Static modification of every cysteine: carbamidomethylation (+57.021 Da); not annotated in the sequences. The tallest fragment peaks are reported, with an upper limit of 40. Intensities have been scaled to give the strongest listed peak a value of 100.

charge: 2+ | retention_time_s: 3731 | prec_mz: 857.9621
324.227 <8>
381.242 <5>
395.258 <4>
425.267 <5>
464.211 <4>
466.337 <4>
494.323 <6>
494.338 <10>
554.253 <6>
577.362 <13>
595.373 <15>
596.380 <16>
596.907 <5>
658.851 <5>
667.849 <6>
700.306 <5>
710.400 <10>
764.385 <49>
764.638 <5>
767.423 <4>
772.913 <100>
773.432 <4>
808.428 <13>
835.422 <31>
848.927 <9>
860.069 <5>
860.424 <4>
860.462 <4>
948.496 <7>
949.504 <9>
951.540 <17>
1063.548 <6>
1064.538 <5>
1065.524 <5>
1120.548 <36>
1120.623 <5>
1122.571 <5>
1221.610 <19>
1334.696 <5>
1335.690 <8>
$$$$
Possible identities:
  VAPILTGDLAPLDTYR | 99%
Molecular formula: C78H127N19O24
Mass error: -11.9 ppm
Explained intensity: 76%
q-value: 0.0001
Observed mass: 1713.910 Da
Identified fragments: internal-PIL 324.227, b4 381.242, a5 466.337, b5 494.338, y4 554.253, b6-18 577.362, b6 595.373, y12-18(2+) 658.851, y12(2+) 667.849, y6 764.385, b8 767.423, y14(2+) 772.913, y15(2+) 808.428, y7 835.422, y8 948.496, y8 13C 949.504, b10 951.540, y9 1063.548, y10 1120.548, y11 1221.610, y12 1334.696

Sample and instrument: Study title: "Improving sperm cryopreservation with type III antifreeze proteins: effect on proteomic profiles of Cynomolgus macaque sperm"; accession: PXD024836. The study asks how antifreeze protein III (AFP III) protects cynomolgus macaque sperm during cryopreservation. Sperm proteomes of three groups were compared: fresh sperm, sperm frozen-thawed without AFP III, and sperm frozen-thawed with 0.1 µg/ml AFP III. Conditions of this sample: organism: Macaca fascicularis; material: sperm. The digest was prepared with trypsin. The measurements were made on timsTOF Pro.